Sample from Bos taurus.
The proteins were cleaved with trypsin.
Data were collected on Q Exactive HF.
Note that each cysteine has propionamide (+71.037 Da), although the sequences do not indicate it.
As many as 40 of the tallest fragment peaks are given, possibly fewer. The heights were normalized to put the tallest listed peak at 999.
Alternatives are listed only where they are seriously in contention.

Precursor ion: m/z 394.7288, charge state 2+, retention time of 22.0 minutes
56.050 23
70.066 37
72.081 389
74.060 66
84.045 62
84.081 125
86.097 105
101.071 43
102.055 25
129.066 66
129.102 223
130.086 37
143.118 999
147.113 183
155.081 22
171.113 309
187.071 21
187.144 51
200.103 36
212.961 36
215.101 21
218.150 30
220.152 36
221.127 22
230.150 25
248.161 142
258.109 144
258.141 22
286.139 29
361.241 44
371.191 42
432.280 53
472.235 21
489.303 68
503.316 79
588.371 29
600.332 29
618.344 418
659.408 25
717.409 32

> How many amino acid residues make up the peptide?
Number of residues: 8.

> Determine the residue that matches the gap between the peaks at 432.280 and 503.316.
Here the gap is 71.036, a match for alanine (A) with its residue mass of 71.037.

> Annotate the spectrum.
mz,ion
72.081,immonium V
74.060,immonium T
84.081,immonium K-NH3
86.097,immonium L/I
129.102,y1-H2O+
130.086,y1-NH3+
143.118,a2+
147.113,y1+
171.113,b2+
187.071,internal DA
215.101,internal VD
230.150,y2-H2O+
248.161,y2+
258.109,internal DAA
258.141,a3+
286.139,b3+
361.241,y3+
371.191,internal DAAL
432.280,y4+
503.316,y5+
600.332,y6-H2O+
618.344,y6+
717.409,y7+

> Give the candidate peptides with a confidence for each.
#1 AVDAALTK - 0.99
Another precursor seems to contribute: AGAVSALAK, 2+, precursor 394.24. Ions: b2+ 129.066, b3+ 200.103, y2+ 218.150, y5+ 489.303, y6+ 588.371, y7+ 659.408